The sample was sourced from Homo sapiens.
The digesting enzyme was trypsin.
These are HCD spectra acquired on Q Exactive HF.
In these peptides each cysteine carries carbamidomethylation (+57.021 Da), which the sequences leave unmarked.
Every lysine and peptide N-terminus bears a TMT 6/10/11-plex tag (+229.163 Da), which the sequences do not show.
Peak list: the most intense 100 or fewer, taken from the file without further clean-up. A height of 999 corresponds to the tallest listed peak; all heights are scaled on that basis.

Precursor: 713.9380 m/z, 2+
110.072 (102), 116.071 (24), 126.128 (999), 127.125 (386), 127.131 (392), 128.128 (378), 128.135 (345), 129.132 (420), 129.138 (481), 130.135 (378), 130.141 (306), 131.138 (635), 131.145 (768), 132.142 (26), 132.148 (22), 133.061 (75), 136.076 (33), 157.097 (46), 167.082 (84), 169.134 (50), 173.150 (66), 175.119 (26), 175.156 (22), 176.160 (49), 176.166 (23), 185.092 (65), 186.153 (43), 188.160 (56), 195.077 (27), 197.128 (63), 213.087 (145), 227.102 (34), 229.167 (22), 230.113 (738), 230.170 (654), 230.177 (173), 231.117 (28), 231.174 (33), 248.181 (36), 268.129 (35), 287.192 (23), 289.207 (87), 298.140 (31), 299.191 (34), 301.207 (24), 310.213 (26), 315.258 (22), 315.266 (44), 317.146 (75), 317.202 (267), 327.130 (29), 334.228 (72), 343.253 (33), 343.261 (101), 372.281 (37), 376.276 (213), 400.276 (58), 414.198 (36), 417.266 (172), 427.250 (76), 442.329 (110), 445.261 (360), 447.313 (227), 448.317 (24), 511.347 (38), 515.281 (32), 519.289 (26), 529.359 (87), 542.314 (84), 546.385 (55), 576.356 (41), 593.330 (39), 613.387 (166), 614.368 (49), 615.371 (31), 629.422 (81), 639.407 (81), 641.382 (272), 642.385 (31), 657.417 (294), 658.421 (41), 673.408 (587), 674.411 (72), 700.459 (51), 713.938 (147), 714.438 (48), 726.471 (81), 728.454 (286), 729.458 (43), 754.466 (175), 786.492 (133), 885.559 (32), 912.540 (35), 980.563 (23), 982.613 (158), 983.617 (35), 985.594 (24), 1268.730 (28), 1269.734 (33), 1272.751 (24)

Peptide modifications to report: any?
No, none to report.

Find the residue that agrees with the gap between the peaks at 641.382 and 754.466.
With a residue mass of 113.084, leucine or isoleucine (L/I) matches the gap of 113.084.

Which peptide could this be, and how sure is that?
SQPVLPEAK
Probability correct: 0.99

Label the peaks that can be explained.
376.276  y(1)
447.313  y(2)
576.356  y(3)
673.408  y(4)
786.492  y(5)
885.559  y(6)
982.613  y(7)
317.202  b(1)
445.261  b(2)
542.314  b(3)
641.382  b(4)
754.466  b(5)
980.563  b(7)
427.250  b(2)-H2O
289.207  a(1)
417.266  a(2)
613.387  a(4)
726.471  a(5)
713.938  parent(2+)
298.140  int. PEA
310.213  int. PVL
230.170  tag ion
126.128  reporter ion
127.125  reporter ion
127.131  reporter ion
128.128  reporter ion
128.135  reporter ion
129.132  reporter ion
129.138  reporter ion
130.135  reporter ion
130.141  reporter ion
131.138  reporter ion
131.145  reporter ion
132.142  reporter ion isotope
132.148  reporter ion isotope
231.174  tag ion isotope
448.317  y(2) isotope
642.385  b(4) isotope
674.411  y(4) isotope
714.438  parent(2+) isotope
983.617  y(7) isotope

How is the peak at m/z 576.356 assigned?
m/z 576.356 represents y(3), namely the last 3 residues (EAK), charge 1+.